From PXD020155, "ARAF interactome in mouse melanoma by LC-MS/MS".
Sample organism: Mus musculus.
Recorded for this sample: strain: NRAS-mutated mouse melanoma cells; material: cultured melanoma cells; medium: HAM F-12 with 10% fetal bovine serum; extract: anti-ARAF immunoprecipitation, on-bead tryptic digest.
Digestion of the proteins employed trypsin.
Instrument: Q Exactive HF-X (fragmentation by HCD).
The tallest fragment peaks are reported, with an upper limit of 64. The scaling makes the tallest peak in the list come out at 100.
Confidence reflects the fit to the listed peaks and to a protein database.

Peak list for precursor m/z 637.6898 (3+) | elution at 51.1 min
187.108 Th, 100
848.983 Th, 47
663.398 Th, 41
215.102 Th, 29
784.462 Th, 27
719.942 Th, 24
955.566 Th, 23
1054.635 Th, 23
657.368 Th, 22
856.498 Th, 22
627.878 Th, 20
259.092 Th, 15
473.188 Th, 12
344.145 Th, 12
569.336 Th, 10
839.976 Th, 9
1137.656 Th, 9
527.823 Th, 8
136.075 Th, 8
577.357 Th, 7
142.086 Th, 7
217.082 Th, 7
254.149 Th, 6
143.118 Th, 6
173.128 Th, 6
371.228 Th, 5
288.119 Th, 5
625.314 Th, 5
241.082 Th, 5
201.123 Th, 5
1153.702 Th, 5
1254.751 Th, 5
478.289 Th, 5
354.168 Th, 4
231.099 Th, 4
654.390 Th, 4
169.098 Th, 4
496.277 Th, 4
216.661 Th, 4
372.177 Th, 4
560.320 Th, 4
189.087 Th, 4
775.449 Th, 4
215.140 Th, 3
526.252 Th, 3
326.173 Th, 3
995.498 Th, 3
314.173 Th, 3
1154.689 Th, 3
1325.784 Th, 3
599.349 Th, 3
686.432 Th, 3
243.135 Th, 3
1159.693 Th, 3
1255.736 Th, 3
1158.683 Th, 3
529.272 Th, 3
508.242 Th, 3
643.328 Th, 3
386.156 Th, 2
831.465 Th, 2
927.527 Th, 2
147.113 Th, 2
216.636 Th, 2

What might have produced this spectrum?
1) DVEEIATVVVAKPRQEK	99%

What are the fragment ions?
y_1 147.113, y_4 560.320, y_5 657.368, y_7 856.498, y_8 955.566, y_8^2+ 478.289, y_9 1054.635, y_9^2+ 527.823, y_10 1153.702, y_10^2+ 577.357, y_11 1254.751, y_11^2+ 627.878, y_12 1325.784, y_12^2+ 663.398, y_13^2+ 719.942, y_14^2+ 784.462, y_15^2+ 848.983, y_16^3+ 599.349, b_2 215.102, b_3 344.145, b_4 473.188, y_12-H2O^2+ 654.390, y_14-H2O^2+ 775.449, y_15-H2O^2+ 839.976, a_2 187.108, int(TV-CO) 173.128, int(TV) 201.123, int(EI-CO) 215.140, int(EE-CO) 231.099, int(EE-H2O) 241.082, int(EI) 243.135, int(EE) 259.092, int(EIA) 314.173, int(EEI-H2O) 354.168, int(ATVV) 371.228, int(EEI) 372.177